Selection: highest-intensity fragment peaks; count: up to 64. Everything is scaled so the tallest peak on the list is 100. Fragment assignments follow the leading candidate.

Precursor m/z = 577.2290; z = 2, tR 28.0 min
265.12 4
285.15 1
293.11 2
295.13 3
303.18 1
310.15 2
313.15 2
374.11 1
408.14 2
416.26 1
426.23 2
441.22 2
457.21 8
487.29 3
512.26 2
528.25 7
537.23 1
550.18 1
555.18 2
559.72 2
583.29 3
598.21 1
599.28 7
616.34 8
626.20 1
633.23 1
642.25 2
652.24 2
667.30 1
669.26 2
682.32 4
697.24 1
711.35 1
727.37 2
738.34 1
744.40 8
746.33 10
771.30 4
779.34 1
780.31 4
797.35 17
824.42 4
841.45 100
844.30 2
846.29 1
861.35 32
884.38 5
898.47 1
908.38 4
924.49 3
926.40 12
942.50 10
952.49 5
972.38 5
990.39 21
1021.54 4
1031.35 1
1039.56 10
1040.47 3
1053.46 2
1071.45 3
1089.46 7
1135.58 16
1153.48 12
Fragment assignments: 310.15 y2 +M(diox)K, 457.21 y3 +F, 528.25 y4 +A, 599.28 y5 +A, 746.33 y6 +M(ox), 861.35 y7 +D, 990.39 y8 +E, 293.11 b2 +YE, 408.14 b3 +D, 555.18 b4 +M(ox), 697.24 b6 +AA, 844.30 b7 +F, 682.32 y6-CH4SO, 797.35 y7-CH4SO, 926.40 y8-CH4SO, 972.38 y8-H2O, 780.31 b7-CH4SO, 265.12 a2
Peptide candidates: {"YEDM(ox)AAFM(diox)K": 0.90}
Modifications: oxidation on M4 and dioxidation on M8
Monoisotopic mass: 1152.4467 Da
Bonds covered: 7 of 8
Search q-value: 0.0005
Source protein: 14-3-3 protein sigma (SFN, P31947)
Location: 19-27
Taxon: Homo sapiens
Measured neutral mass: 1152.443 Da
Order not shown by the fragments: M8-K9

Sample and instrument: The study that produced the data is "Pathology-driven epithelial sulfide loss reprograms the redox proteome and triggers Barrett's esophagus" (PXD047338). Taxonomy: Homo sapiens. Sample details: material: esophageal biopsy. The protease used was trypsin. These spectra were measured on timsTOF Pro 2.